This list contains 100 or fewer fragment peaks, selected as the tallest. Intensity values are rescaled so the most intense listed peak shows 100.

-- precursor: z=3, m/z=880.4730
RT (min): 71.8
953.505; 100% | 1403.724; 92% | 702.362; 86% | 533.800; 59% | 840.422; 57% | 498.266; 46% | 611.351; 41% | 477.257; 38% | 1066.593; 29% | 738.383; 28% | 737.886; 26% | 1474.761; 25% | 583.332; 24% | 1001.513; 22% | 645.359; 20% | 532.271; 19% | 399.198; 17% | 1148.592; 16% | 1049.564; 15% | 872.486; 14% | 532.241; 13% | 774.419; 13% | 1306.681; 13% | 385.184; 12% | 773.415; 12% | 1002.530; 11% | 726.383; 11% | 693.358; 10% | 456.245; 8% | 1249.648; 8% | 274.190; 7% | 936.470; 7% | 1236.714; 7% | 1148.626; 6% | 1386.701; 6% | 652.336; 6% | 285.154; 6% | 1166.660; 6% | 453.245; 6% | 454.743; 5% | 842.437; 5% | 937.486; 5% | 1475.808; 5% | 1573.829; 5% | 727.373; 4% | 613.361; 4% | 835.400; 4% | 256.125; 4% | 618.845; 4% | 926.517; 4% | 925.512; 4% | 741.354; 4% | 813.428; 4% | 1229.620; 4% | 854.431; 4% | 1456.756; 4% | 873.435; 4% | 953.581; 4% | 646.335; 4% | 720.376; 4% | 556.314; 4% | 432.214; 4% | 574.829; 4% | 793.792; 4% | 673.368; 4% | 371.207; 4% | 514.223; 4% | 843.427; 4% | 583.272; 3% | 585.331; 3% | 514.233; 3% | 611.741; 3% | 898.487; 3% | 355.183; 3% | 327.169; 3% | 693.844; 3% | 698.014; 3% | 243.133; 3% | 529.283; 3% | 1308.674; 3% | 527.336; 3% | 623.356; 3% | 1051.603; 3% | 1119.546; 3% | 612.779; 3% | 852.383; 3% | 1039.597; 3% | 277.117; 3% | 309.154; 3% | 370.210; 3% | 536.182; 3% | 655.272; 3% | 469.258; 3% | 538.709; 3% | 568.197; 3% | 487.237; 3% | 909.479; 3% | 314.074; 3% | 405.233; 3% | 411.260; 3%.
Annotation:
mz,ion
274.190,y2 +VR
532.271,y4 +EE
645.359,y5 +I
773.415,y6 +Q
872.486,y7 +V
1001.513,y8 +E
1148.592,y9 +F
1249.648,y10 +T
1306.681,y11 +G
1403.724,y12 +P
702.362,y12++
1474.761,y13 +A
737.886,y13++
1573.829,y14 +V
285.154,b2 +[Carbamidomethyl]-IN
399.198,b3 +N
498.266,b4 +V
611.351,b5 +I
726.383,b6 +D
840.422,b7 +N
953.505,b8 +L
1066.593,b9 +I
1236.714,b11 +VA
1386.701,y12-NH3
693.358,y12-H2O++
693.844,y12-NH3++
1456.756,y13-H2O
936.470,b8-NH3
1049.564,b9-NH3
1148.626,b10-NH3
371.207,a3
925.512,a8
243.133,int. IE
277.117,int. FE
327.169,int. APGT
456.245,int. IDNL
532.241,int. PGTFE
738.383,y13++ iso1
926.517,a8 iso1
Possible sequences:
  [Carbamidomethyl]-INNVIDNLIVAPGTFEVQIEEVR	70%

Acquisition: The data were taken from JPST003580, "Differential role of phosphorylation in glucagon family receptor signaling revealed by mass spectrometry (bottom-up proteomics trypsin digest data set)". Sample from Homo sapiens. Sample conditions: strain: FreeStyle 293-F; material: cells; treatment: biotinylated GCGR antagonist; dose: 1 µM; time: 10 min. Protease used: trypsin.